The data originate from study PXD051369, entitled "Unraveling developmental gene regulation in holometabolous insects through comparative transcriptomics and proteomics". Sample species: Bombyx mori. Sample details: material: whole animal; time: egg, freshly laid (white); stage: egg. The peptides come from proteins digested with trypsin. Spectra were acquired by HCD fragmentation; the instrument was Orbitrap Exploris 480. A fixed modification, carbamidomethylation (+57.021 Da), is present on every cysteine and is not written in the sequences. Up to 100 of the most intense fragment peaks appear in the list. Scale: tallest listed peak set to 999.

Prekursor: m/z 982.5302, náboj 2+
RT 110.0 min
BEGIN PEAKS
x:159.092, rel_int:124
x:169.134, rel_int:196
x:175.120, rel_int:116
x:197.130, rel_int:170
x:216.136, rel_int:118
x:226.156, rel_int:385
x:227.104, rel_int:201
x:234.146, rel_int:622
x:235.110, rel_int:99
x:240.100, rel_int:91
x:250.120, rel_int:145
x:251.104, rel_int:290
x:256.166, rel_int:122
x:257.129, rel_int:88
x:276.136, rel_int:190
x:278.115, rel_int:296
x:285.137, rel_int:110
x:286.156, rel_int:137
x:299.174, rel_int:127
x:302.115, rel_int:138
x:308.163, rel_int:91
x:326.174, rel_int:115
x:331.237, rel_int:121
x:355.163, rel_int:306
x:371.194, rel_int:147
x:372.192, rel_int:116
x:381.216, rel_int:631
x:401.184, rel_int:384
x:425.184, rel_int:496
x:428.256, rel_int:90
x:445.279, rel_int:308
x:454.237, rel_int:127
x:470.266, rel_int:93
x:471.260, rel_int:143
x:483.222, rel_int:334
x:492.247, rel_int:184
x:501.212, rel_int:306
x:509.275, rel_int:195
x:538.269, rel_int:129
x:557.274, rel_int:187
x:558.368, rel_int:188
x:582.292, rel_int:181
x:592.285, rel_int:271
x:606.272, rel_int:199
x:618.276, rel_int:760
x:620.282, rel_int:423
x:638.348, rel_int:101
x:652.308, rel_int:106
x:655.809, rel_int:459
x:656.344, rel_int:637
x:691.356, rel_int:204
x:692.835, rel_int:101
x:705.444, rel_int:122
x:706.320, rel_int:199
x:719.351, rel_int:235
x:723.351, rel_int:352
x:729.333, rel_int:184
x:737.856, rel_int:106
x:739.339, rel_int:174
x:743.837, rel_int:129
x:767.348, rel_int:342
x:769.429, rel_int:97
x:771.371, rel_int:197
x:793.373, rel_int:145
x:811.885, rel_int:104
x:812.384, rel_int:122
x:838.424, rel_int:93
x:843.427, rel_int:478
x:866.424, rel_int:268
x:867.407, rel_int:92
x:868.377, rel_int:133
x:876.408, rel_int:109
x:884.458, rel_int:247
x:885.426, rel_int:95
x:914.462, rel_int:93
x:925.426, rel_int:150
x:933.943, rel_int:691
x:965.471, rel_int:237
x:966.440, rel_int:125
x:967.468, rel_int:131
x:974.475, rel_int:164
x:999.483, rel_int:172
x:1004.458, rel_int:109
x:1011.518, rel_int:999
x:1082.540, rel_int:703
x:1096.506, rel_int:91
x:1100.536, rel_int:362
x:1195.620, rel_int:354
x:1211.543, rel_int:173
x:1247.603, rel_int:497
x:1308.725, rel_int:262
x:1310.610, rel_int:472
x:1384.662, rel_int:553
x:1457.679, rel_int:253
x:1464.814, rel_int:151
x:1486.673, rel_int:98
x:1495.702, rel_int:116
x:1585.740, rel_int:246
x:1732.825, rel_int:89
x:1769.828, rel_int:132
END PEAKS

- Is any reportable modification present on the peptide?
  No, none to report.

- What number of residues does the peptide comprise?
  Peptide length = 19 residues.

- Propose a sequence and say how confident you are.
  VWDVGVLLAPAPKPGTSEQ, 99%

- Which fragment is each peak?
  * 618.28 = y6
* 843.43 = y8 +PK
* 914.46 = y9 +A
* 1011.52 = y10 +P
* 1308.73 = y13 +LLA
* 1464.81 = y15 +GV
* 286.16 = b2 +VW
* 401.18 = b3 +D
* 557.27 = b5 +VG
* 656.34 = b6 +V
* 769.43 = b7 +L
* 256.17 = int(VGV)
* 371.19 = int(DVGV)
* 159.09 = Imm-W